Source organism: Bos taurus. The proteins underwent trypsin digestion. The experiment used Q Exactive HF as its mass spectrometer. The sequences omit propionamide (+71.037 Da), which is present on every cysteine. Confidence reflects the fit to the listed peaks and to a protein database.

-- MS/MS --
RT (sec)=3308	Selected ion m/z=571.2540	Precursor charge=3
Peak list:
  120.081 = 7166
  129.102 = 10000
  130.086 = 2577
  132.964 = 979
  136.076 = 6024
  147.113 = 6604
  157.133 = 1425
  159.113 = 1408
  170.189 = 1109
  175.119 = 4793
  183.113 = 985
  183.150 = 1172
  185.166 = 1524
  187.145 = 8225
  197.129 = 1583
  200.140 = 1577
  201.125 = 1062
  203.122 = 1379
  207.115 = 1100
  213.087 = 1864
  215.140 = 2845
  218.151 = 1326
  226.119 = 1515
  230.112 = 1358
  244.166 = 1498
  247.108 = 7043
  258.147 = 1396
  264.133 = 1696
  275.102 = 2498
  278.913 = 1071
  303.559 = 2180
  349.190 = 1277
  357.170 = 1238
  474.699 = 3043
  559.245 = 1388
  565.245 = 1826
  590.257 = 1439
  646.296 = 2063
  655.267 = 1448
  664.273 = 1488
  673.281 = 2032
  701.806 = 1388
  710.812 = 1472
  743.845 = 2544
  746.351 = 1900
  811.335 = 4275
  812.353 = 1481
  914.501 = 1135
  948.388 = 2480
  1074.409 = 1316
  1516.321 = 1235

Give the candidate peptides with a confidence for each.
QYELMVHTDMDMAK - 99%

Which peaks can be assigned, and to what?
* 129.102 = y(1)-H2O
* 130.086 = y(1)-NH3
* 136.076 = imm(Y)
* 147.113 = y(1)
* 200.140 = y(2)-H2O
* 201.125 = y(2)-NH3
* 218.151 = y(2)
* 264.133 = a(2)
* 275.102 = b(2)-NH3
* 349.190 = y(3)
* 474.699 = y(8)++
* 559.245 = b(9)++
* 565.245 = p-H2O+++
* 646.296 = y(11)++
* 673.281 = b(11)-H2O++
* 701.806 = y(12)-H2O++
* 710.812 = y(12)++
* 746.351 = b(6)-H2O
* 811.335 = y(7)
* 948.388 = y(8)

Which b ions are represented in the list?
b9.